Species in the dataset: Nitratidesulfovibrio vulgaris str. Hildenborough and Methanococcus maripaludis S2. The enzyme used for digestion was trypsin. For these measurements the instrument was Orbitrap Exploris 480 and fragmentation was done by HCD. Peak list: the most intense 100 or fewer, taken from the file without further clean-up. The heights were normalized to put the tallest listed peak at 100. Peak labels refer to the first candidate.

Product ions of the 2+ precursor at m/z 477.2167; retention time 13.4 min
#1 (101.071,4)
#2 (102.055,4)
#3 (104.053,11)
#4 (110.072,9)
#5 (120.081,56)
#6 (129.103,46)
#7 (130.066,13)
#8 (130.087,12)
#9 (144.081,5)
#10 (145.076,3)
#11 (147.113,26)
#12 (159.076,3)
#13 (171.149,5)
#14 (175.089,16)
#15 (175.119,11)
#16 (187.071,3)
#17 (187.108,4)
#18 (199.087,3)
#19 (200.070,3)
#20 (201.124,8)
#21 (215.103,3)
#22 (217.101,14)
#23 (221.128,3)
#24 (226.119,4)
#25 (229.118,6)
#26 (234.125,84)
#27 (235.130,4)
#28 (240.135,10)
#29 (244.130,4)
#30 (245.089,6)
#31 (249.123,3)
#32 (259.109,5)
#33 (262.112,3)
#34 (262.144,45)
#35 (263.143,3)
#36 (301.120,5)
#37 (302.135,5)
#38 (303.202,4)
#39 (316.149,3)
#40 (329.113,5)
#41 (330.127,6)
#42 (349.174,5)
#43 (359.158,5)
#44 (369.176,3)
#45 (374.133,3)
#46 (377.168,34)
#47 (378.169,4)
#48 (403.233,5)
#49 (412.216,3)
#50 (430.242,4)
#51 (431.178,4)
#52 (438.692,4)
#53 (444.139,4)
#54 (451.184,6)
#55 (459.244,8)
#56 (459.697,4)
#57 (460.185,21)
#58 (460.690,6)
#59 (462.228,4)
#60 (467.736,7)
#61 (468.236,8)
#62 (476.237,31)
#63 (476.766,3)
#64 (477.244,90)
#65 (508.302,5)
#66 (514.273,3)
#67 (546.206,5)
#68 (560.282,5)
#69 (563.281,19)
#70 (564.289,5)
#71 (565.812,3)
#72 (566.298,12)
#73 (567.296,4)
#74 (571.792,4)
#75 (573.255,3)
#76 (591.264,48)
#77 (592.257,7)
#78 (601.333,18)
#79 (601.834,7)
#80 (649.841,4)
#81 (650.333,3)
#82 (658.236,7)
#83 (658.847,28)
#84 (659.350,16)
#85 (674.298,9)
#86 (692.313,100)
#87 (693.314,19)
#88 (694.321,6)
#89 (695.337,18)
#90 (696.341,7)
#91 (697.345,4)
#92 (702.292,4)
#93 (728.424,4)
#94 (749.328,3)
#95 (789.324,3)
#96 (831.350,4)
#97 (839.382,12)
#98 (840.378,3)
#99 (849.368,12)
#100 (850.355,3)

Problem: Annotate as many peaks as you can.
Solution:
- 147.11: y1+ +K
- 262.14: y2+ +D
- 377.17: y3+ +D
- 591.26: y5+ +DV
- 692.31: y6+ +T
- 839.38: y7+ +F
- 129.10: y1-H2O+
- 130.09: y1-NH3+
- 244.13: y2-H2O+
- 359.16: y3-H2O+
- 573.26: y5-H2O+
- 674.30: y6-H2O+
- 460.19: b4-H2O+
- 234.13: a2+
- 187.11: internal DV-CO
- 215.10: internal DV
- 221.13: internal FT-CO
- 249.12: internal FT
- 316.15: internal TDV
- 431.18: internal TDVD
- 120.08: imm. F
- 235.13: a2+ iso1
- 378.17: y3+ iso1
- 693.31: y6+ iso1
- 694.32: y6+ iso2
- 840.38: y7+ iso1

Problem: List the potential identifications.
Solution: NFTDVDDK
Conf.: 99%

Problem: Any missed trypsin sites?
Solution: No missed cleavages.

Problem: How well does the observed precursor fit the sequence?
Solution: A theoretical m/z of 477.2142 puts the error at +5.3 ppm.

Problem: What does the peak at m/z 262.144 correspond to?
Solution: m/z 262.144 is identified as y2+, representing the last 2 residues (DK), charge 1+.